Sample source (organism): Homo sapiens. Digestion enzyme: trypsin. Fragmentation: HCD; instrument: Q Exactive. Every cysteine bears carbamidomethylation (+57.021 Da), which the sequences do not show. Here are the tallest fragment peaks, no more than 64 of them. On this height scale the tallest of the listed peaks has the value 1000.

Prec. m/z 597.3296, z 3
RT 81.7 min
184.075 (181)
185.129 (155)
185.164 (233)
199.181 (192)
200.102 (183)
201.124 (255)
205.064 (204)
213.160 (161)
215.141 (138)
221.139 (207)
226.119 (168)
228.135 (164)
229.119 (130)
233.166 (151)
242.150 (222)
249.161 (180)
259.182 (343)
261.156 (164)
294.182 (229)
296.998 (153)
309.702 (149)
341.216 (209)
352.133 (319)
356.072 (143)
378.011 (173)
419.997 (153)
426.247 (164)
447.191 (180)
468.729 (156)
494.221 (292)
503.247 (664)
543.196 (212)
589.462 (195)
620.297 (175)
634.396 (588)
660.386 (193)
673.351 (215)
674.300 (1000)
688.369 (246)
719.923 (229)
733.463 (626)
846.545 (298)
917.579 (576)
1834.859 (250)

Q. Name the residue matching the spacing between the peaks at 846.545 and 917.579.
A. The distance between the peaks is 71.034, which fits the residue mass of alanine (A), 71.037.

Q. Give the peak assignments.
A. 294.182: y2 +FK; 261.156: y4 2+ +QV; 634.396: y5 +L; 733.463: y6 +V; 846.545: y7 +L; 917.579: y8 +A; 719.923: y14 2+; 205.064: b2 +M[Oxidation]G; 352.133: b3 +F; 674.300: b7; 200.102: internal GAA; 226.119: internal PGA; 341.216: internal VLQ

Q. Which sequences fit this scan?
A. M[Oxidation]GFPPGAAQALVLQVFK
Match probability: 99%

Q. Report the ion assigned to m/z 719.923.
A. m/z 719.923 is due to y14 2+, that is, the last 14 residues (PPGAAQALVLQVFK), charge 2+.

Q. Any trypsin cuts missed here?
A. Zero.

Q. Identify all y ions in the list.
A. y2, y4, y5, y6, y7, y8 and y14.